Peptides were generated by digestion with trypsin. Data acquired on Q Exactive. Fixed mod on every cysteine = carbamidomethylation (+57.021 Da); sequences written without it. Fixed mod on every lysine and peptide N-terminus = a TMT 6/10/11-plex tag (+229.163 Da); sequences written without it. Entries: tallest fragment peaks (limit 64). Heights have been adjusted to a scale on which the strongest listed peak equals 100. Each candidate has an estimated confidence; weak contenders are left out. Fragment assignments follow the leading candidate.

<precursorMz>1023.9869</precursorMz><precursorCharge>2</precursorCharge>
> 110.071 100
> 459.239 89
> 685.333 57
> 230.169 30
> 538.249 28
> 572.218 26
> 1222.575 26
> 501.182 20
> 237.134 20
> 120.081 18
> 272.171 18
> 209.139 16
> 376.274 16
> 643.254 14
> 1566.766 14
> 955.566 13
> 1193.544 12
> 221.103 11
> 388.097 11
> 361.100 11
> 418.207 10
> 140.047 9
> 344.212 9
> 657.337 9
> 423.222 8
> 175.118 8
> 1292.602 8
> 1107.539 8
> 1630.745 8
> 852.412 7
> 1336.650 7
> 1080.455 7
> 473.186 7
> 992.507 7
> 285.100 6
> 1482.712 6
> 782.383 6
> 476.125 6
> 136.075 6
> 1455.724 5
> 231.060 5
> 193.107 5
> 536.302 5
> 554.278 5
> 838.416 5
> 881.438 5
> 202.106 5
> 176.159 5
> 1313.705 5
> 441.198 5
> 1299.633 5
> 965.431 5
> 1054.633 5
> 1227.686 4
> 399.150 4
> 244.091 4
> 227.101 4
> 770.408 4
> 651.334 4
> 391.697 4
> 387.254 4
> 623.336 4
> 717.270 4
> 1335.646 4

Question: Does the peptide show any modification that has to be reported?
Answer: The answer is yes: oxidation on M12.

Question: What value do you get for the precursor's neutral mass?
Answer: 2045.959 Da = 2 × (m/z − 1.00728).

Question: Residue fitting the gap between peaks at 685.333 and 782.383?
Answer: Observed 97.050, residue mass 97.053, matched to proline (P).

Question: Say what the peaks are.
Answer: 110.071 = imm. H; 120.081 = imm. F; 136.075 = imm. Y; 209.139 = internal HV-CO; 227.101 = internal PE; 230.169 = whole tag; 231.060 = internal DD; 237.134 = internal HV; 285.100 = internal M[+15.9949]H; 344.212 = b1; 418.207 = y3; 423.222 = internal PPLD; 441.198 = internal PLDD; 459.239 = b2; 538.249 = internal PPLDD; 554.278 = internal PLDDL; 651.334 = internal PPLDDL; 657.337 = a4; 685.333 = b4; 782.383 = b5; 992.507 = b7; 1107.539 = b8; 1222.575 = b9; 1335.646 = b10; 1482.712 = b11

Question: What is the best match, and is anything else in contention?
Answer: {"NDPEPPLDDLFM[+15.9949]HVY": "99%"}

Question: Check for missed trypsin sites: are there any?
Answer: None were missed.

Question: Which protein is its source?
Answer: Pyruvate dehydrogenase E1 component subunit alpha (NEMVEDRAFT_v1g233533, A7SRY1), residues 358 to 372.